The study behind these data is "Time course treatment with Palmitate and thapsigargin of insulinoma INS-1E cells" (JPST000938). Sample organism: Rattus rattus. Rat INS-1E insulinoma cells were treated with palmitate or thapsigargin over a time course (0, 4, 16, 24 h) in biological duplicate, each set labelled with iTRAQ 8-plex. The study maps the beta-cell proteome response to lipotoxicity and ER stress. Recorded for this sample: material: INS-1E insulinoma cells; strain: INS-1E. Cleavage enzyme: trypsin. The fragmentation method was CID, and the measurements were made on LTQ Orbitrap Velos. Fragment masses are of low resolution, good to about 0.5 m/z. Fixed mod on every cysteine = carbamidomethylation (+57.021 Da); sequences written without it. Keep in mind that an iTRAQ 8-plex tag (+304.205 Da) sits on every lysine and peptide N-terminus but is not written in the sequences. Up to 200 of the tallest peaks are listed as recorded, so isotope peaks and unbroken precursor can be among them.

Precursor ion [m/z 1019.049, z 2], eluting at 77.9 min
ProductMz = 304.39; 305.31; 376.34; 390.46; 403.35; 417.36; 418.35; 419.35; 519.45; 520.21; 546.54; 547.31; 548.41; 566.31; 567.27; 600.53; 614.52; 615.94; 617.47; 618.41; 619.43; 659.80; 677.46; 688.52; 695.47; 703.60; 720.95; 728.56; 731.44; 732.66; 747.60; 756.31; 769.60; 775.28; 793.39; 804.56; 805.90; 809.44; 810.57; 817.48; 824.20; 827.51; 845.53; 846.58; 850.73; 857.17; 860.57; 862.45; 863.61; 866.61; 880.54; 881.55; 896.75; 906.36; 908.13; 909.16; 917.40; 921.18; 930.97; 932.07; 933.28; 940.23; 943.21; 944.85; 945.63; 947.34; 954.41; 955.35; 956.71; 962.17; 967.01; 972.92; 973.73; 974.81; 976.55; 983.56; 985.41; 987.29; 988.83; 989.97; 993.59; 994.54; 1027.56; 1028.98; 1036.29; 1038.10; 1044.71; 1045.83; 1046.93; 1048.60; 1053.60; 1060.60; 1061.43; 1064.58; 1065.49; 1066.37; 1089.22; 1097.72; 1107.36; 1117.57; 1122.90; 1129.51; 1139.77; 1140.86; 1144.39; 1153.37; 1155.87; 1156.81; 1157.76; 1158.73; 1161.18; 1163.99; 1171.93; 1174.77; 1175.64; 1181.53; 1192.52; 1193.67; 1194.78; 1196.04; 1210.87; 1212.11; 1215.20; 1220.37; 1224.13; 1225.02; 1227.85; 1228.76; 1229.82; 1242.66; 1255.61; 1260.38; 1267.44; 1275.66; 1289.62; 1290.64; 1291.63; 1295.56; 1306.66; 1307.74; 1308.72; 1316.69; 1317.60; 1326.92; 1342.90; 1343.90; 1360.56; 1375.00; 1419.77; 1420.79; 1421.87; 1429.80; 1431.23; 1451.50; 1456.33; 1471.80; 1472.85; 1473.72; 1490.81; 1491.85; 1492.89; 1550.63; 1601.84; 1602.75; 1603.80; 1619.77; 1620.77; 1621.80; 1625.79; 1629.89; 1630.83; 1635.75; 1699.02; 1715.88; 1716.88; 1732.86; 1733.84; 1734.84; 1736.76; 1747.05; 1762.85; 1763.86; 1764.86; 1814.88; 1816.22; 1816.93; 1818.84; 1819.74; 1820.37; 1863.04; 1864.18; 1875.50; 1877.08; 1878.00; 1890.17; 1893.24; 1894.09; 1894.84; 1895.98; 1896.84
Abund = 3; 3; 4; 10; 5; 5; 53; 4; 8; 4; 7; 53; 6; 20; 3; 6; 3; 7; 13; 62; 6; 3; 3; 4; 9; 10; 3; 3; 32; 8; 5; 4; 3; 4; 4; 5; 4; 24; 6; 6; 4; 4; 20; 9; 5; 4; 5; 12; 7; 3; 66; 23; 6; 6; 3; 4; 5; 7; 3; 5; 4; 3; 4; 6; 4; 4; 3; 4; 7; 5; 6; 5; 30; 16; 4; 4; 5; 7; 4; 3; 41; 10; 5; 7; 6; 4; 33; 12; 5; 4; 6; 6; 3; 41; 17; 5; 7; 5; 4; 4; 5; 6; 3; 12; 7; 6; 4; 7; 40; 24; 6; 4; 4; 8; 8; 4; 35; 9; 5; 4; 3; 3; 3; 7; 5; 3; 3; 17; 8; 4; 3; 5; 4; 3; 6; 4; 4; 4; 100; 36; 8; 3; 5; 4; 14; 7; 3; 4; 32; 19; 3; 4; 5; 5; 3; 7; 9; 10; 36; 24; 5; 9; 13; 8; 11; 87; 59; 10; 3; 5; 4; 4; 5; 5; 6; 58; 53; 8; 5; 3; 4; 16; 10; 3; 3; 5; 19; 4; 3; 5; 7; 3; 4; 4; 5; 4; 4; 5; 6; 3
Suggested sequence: IEAINQAIANEYEVR
Estimated probability: 0.99
Molecular formula: C82[13C]7H145N24[15N]O29 | Calculated mass: 2036.0845 Da | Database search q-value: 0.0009 | Order taken from the database: none
Explained peaks: 390.46 a1+; 403.35 y3+; 418.35 b1+; 419.35 b1+ iso1; 519.45 a2+; 547.31 b2+; 566.31 y4+; 567.27 y4+ iso1; 618.41 b3+; 619.43 b3+ iso1; 695.47 y5+; 703.60 a4+; 731.44 b4+; 809.44 y6+; 827.51 b5-H2O+; 845.53 b5+; 846.58 b5+ iso1; 862.45 y7-H2O+; 863.61 y7-H2O+ iso1; 880.54 y7+; 881.55 y7+ iso1; 973.73 b6+; 974.81 b6+ iso1; 976.55 y8-NH3+; 993.59 y8+; 994.54 y8+ iso1; 1044.71 b7+; 1045.83 b7+ iso1; 1064.58 y9+; 1065.49 y9+ iso1; 1139.77 b8-H2O+; 1157.76 b8+; 1158.73 b8+ iso1; 1175.64 y10-NH3+; 1192.52 y10+; 1193.67 y10+ iso1; 1228.76 b9+; 1229.82 b9+ iso1; 1289.62 y11-NH3+; 1290.64 y11-NH3+ iso1; 1306.66 y11+; 1307.74 y11+ iso1; 1342.90 b10+; 1343.90 b10+ iso1; 1419.77 y12+; 1420.79 y12+ iso1; 1471.80 b11+; 1472.85 y13-H2O+; 1473.72 y13-NH3+; 1490.81 y13+; 1491.85 y13+ iso1; 1601.84 y14-H2O+; 1602.75 y14-H2O+ iso1; 1619.77 y14+; 1620.77 y14+ iso1; 1763.86 b13+; 1764.86 b13+ iso1; 1863.04 b14+; 1864.18 b14+ iso1